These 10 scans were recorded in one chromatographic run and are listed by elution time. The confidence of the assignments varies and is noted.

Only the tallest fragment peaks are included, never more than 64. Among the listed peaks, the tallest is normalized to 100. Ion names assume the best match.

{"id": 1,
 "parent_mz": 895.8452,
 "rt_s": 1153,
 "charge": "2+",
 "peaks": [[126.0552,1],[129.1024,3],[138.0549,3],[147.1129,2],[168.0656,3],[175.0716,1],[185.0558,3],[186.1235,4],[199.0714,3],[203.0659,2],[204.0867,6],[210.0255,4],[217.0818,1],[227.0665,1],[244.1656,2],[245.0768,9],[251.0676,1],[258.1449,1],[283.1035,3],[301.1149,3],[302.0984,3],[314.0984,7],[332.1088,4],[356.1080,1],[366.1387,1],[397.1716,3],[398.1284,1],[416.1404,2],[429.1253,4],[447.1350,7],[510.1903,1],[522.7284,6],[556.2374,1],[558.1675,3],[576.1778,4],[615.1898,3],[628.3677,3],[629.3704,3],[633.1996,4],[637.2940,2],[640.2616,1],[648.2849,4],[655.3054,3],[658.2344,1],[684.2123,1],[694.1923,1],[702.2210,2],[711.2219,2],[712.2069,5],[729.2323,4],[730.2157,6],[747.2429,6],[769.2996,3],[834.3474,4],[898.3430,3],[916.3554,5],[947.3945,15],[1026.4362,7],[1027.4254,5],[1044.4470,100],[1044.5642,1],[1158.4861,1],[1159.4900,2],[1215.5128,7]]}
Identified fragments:
147.1129 → y1+ +K
648.2849 → y5+
834.3474 → y7+ +GE
947.3945 → y8+ +P[Oxidation]
1044.4470 → y9+ +P
522.7284 → y9++
1158.4861 → y10+ +N
1215.5128 → y11+ +G
203.0659 → b2+ +DS
332.1088 → b3+ +E
447.1350 → b4+ +D
576.1778 → b5+ +E
633.1996 → b6+ +G
747.2429 → b7+ +N
129.1024 → y1-H2O+
258.1449 → y2-H2O+
1026.4362 → y9-H2O+
1027.4254 → y9-NH3+
185.0558 → b2-H2O+
314.0984 → b3-H2O+
429.1253 → b4-H2O+
558.1675 → b5-H2O+
615.1898 → b6-H2O+
729.2323 → b7-H2O+
730.2157 → b7-NH3+
175.0716 → a2+
199.0714 → int SE-H2O
217.0818 → int SE
227.0665 → int ED-H2O
245.0768 → int ED
283.1035 → int EGN-H2O
301.1149 → int EGN
302.0984 → int DEG
397.1716 → int PP[Oxidation]GE
416.1404 → int DEGN
640.2616 → int PP[Oxidation]GENE
Candidates:
#1 DSEDEGNPP[Oxidation]GENEEEK, more likely than not, 75%
Precursor neutral mass: 1789.676 Da

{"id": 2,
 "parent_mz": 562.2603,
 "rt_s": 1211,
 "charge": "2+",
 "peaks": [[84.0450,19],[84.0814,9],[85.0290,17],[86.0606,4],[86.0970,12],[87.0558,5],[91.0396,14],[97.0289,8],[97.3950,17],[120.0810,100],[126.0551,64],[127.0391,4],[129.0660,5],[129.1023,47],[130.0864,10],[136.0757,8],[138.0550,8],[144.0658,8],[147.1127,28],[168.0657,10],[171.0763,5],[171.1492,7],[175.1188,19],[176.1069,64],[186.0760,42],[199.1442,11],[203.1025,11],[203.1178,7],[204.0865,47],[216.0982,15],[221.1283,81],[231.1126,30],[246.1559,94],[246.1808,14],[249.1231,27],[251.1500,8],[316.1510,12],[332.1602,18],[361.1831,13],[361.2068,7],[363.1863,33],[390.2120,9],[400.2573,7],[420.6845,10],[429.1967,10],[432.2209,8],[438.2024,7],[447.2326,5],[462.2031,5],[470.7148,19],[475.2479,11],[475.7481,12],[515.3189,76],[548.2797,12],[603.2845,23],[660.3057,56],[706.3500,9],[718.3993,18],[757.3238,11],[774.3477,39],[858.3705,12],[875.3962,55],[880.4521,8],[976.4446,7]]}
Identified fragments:
175.1188 → y1+ +R
246.1559 → y2+ +A
361.1831 → y3+ +D
432.2209 → y4+ +A
603.2845 → y6+ +GN
660.3057 → y7+ +G
774.3477 → y8+ +N
875.3962 → y9+ +T
438.2024 → y9++
976.4446 → y10+ +T
249.1231 → b2+ +FT
757.3238 → y8-NH3+
858.3705 → y9-NH3+
429.1967 → y9-H2O++
231.1126 → b2-H2O+
332.1602 → b3-H2O+
221.1283 → a2+
203.1025 → int TT
216.0982 → int TN
87.0558 → Imm-N
120.0810 → Imm-F
Candidates:
#1 FTTNGGNADAR, more likely than not, 75%
Precursor neutral mass: 1122.506 Da

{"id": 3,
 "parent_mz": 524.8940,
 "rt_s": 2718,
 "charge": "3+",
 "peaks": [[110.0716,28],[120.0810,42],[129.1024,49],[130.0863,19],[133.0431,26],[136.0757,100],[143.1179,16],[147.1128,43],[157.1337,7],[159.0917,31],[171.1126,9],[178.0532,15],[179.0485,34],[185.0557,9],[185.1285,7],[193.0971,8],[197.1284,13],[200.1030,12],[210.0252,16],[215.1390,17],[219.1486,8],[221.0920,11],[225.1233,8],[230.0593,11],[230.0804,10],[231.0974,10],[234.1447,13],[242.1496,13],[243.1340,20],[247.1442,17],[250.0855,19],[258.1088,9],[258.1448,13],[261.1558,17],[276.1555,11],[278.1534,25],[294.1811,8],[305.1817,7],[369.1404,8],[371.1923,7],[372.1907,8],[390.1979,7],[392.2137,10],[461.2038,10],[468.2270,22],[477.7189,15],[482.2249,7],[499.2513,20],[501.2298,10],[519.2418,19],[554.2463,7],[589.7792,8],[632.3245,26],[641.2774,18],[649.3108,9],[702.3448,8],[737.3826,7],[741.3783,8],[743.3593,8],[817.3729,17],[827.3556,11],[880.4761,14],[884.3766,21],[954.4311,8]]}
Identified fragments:
147.1128 → y1+ +K
234.1447 → y2+ +S
305.1817 → y3+ +A
392.2137 → y4+ +S
702.3448 → y6+ +FY
817.3729 → y7+ +D
954.4311 → y8+ +H
477.7189 → y8++
649.3108 → y11++ +TEL
129.1024 → y1-H2O+
130.0863 → y1-NH3+
589.7792 → y10-H2O++
133.0431 → a1+
110.0716 → Imm-H
120.0810 → Imm-F
136.0757 → Imm-Y
Candidates:
#1 C[Carbamidomethyl]DTELHDFYSASK, more likely than not, 75%
Precursor neutral mass: 1571.660 Da

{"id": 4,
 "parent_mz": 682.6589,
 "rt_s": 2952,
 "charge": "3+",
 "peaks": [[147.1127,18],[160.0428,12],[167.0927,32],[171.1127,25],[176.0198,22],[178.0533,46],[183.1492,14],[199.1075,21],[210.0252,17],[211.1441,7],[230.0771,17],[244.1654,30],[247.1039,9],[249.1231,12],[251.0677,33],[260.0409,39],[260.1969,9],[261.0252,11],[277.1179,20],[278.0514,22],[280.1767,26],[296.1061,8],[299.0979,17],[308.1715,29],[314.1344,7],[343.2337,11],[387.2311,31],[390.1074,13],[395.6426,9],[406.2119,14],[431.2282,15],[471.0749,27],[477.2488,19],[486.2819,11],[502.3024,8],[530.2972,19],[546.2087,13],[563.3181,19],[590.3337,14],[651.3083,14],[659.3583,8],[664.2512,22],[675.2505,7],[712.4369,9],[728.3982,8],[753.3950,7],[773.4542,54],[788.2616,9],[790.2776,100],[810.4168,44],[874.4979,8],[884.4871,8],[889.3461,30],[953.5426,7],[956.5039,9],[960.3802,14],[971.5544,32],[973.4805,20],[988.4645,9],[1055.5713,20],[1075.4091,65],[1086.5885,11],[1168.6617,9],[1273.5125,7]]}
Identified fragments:
147.1127 → y1+ +K
244.1654 → y2+ +P
343.2337 → y3+ +V
563.3181 → y5+ +GY
773.4542 → y7+ +PI
387.2311 → y7++
874.4979 → y8+ +T
971.5544 → y9+ +P
486.2819 → y9++
1086.5885 → y10+ +D
546.2087 → b4+
675.2505 → b5+ +E
790.2776 → b6+ +D
395.6426 → b6++
889.3461 → b7+ +V
960.3802 → b8+ +A
1075.4091 → b9+ +D
1273.5125 → b11+ +PT
953.5426 → y9-H2O+
314.1344 → int DPT
390.1074 → int C[Carbamidomethyl]ND
431.2282 → int PIGY
530.2972 → int PIGYV
Candidates:
#1 RC[Carbamidomethyl]NDEDVADPTPIGYVPK, almost certain, 99%
Modifications: carbamidomethylation on C2
Precursor neutral mass: 2044.955 Da

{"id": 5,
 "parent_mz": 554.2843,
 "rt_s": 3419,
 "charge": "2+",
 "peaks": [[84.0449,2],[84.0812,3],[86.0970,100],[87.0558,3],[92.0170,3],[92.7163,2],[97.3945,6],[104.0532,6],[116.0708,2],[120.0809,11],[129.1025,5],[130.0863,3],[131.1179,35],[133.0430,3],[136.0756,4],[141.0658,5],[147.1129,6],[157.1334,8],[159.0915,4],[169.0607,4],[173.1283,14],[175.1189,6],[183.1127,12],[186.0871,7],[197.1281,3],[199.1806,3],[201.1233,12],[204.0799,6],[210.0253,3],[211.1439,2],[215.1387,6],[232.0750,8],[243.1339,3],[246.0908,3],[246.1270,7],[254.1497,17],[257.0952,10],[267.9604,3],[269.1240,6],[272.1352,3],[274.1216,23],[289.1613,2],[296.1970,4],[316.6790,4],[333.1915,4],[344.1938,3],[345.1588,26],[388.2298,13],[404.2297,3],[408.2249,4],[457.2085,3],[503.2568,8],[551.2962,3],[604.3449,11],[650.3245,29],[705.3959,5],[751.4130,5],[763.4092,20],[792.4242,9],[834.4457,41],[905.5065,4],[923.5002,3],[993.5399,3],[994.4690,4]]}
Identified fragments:
175.1189 → y1+ +R
289.1613 → y2+ +N
388.2298 → y3+ +V
503.2568 → y4+ +D
650.3245 → y5+ +F
763.4092 → y6+ +I
834.4457 → y7+ +A
994.4690 → y8+ +C[Carbamidomethyl]
274.1216 → b2+ +LC[Carbamidomethyl]
345.1588 → b3+ +A
272.1352 → y2-NH3+
246.1270 → a2+
204.0799 → int C[Carbamidomethyl]A-CO
232.0750 → int C[Carbamidomethyl]A
86.0970 → Imm-L/I
87.0558 → Imm-N
120.0809 → Imm-F
133.0430 → Imm-C(cam)
Candidates:
#1 LC[Carbamidomethyl]AIFDVNR, almost certain, 99%
Modifications: carbamidomethylation on C2
Precursor neutral mass: 1106.554 Da
Specificity: one end was not made by the enzyme

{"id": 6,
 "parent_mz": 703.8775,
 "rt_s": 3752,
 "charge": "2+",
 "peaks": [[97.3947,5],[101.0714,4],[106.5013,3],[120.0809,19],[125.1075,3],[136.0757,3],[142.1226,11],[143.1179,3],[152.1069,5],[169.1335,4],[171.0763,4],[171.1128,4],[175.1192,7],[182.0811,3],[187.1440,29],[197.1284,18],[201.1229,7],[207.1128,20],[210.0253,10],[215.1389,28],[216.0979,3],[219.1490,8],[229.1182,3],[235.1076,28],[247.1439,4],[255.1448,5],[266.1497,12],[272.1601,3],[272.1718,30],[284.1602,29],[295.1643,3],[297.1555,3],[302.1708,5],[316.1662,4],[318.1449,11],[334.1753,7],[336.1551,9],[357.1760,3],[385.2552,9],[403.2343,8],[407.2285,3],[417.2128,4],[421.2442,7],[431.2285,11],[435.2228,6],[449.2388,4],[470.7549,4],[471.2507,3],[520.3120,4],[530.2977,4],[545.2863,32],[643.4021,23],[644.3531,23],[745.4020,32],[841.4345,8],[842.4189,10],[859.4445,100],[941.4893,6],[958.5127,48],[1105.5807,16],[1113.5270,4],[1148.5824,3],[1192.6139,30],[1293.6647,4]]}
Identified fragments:
175.1192 → y1+ +R
272.1718 → y2+ +P
385.2552 → y3+ +L
545.2863 → y4+ +C[Carbamidomethyl]
644.3531 → y5+ +V
745.4020 → y6+ +T
859.4445 → y7+ +N
958.5127 → y8+ +V
1105.5807 → y9+ +F
1192.6139 → y10+ +S
1293.6647 → y11+ +T
215.1389 → b2+ +LT
302.1708 → b3+ +S
449.2388 → b4+ +F
255.1448 → y2-NH3+
841.4345 → y7-H2O+
842.4189 → y7-NH3+
941.4893 → y8-NH3+
470.7549 → y8-H2O++
471.2507 → y8-NH3++
197.1284 → b2-H2O+
284.1602 → b3-H2O+
431.2285 → b4-H2O+
530.2977 → b5-H2O+
187.1440 → a2+
421.2442 → a4+
201.1229 → int TV
207.1128 → int SF-CO
216.0979 → int NT
219.1490 → int FV-CO
235.1076 → int SF
247.1439 → int FV
316.1662 → int SFV-H2O
318.1449 → int TSF-H2O
334.1753 → int SFV
336.1551 → int TSF
435.2228 → int TSFV
120.0809 → Imm-F
Candidates:
#1 LTSFVNTVC[Carbamidomethyl]LPR, almost certain, 99%
Modifications: carbamidomethylation on C9
Precursor neutral mass: 1405.740 Da
Specificity: one end was not made by the enzyme

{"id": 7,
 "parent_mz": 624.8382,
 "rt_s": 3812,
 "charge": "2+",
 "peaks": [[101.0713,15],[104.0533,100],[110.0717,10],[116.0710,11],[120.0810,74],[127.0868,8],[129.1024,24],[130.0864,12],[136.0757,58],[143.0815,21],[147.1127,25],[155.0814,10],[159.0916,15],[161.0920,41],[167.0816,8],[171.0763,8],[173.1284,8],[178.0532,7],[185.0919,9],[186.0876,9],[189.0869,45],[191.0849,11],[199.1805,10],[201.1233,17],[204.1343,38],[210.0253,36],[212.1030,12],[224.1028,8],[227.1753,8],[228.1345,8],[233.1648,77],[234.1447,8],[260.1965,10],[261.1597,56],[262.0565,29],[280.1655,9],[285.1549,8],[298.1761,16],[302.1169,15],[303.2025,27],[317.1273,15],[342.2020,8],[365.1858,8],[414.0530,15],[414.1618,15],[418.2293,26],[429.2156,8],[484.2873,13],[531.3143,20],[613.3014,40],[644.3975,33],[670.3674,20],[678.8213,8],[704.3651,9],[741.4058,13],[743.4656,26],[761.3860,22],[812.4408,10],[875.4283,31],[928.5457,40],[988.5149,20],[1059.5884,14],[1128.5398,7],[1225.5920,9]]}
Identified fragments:
147.1127 → y1+ +K
204.1343 → y2+ +G
303.2025 → y3+ +V
418.2293 → y4+ +D
531.3143 → y5+ +L
644.3975 → y6+ +L
743.4656 → y7+ +V
928.5457 → y9+ +GQ
1059.5884 → y10+ +M
189.0869 → b2+ +TS
129.1024 → y1-H2O+
130.0864 → y1-NH3+
171.0763 → b2-H2O+
302.1169 → b3-H2O+
812.4408 → b8-H2O+
161.0920 → a2+
285.1549 → int GQV
317.1273 → int MGQ
342.2020 → int LLD
101.0713 → Imm-Q
104.0533 → Imm-M
Candidates:
#1 TSMGQVLLDVGK via the M+1 peak, almost certain, 99%
Modifications: none
Precursor neutral mass: 1247.662 Da (M+1 peak)

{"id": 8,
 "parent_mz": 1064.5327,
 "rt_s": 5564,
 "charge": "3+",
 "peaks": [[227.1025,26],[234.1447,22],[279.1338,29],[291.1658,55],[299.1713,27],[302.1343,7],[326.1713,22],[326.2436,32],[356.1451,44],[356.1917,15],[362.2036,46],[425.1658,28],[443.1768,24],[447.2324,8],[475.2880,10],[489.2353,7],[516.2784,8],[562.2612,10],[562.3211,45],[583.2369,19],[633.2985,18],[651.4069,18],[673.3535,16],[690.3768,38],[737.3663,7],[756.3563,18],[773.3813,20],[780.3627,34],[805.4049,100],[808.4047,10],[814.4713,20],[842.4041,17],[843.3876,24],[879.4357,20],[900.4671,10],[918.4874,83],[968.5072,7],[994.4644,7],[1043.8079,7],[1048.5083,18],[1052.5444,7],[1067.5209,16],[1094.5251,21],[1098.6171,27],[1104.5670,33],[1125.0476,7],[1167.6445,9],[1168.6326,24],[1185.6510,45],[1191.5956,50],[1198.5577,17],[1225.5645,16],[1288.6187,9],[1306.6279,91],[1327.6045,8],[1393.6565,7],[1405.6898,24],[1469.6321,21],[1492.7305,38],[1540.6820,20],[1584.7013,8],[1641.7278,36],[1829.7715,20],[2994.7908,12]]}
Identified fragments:
234.1447 → y2+ +SK
291.1658 → y3+ +G
362.2036 → y4+ +A
475.2880 → y5+ +L
562.3211 → y6+ +S
690.3768 → y7+ +Q
805.4049 → y8+ +D
918.4874 → y9+ +I
1104.5670 → y10+ +W
1191.5956 → y11+ +S
1306.6279 → y12+ +D
1405.6898 → y13+ +V
1492.7305 → y14+ +S
326.2436 → b3+ +VLL
651.4069 → b6+ +PDL
814.4713 → b7+ +Y
1098.6171 → b10+ +GNL
1185.6510 → b11+ +S
673.3535 → y7-NH3+
1288.6187 → y12-H2O+
773.3813 → y15-H2O++
994.4644 → y19-H2O++
1094.5251 → y21-H2O++
968.5072 → b9-NH3+
1167.6445 → b11-H2O+
1168.6326 → b11-NH3+
227.1025 → int PE
302.1343 → int SVD
326.1713 → int LPD
356.1451 → int PEE
443.1768 → int SPEE
489.2353 → int PDLY
Candidates:
#1 VLLPDLYGNLSPEESASVDSWIDQSLAGSK via the M+1 peak, almost certain, 99%
Modifications: none
Precursor neutral mass: 3190.576 Da (M+1 peak)

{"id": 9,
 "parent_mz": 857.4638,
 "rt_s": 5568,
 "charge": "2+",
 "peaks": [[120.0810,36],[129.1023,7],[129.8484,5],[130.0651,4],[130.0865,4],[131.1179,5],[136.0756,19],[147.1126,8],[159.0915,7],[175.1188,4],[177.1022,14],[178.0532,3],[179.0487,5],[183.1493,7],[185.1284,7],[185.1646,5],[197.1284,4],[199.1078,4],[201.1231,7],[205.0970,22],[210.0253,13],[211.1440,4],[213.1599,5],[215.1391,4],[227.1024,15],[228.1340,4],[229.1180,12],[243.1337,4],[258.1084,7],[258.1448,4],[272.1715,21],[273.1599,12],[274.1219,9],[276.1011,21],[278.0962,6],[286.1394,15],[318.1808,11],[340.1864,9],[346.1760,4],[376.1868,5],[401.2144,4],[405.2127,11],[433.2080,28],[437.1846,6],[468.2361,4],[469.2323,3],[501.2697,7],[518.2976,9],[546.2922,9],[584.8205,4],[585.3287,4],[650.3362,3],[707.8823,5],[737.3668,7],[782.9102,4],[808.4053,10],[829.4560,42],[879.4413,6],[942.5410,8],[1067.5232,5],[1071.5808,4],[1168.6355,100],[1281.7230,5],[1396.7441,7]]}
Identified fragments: none
Candidates: not identified
Precursor neutral mass: 1712.913 Da

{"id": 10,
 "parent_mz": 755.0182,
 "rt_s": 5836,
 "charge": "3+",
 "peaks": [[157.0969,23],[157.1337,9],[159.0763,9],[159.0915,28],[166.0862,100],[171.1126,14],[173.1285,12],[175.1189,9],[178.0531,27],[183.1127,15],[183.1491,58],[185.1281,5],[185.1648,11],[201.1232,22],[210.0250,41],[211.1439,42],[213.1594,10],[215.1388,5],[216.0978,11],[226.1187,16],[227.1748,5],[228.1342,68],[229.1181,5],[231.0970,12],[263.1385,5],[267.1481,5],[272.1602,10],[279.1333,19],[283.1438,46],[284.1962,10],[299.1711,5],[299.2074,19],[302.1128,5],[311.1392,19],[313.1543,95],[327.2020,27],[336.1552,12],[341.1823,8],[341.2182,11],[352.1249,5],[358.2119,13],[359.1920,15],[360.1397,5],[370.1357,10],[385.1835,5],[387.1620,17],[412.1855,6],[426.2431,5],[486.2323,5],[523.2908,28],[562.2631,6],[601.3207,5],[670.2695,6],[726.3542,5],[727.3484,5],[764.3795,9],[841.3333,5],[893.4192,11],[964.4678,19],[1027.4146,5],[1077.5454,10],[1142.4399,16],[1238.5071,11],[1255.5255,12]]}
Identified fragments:
166.0862 → y1+ +F
313.1543 → y2+ +F
426.2431 → y3+ +I
523.2908 → y4+ +P
311.1392 → b2+ +FY
412.1855 → b3+ +T
670.2695 → b5+ +EE
841.3333 → b7+ +GN
1027.4146 → b8+ +W
1142.4399 → b9+ +D
1255.5255 → b10+ +L
1238.5071 → b10-NH3+
283.1438 → a2+
358.2119 → int PIF
360.1397 → int TEE
385.1835 → int VGNN
387.1620 → int GNNT
159.0915 → Imm-W
Candidates:
#1 FYTEEGNWDLVGNNTPIFF, almost certain, 99%
Modifications: none
Precursor neutral mass: 2262.033 Da
Specificity: one end was not made by the enzyme

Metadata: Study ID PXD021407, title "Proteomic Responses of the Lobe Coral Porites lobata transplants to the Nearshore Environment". Sample species: Porites lobata. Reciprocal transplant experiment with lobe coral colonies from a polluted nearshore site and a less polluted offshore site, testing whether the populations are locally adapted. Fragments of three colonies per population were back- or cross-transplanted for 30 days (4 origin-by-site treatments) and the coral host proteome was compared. Sample details: material: coral fragment; extract: host S9 post-mitochondrial protein fraction, tryptic digest. Protease: trypsin. MS instrument: Q Exactive | fragmentation: HCD.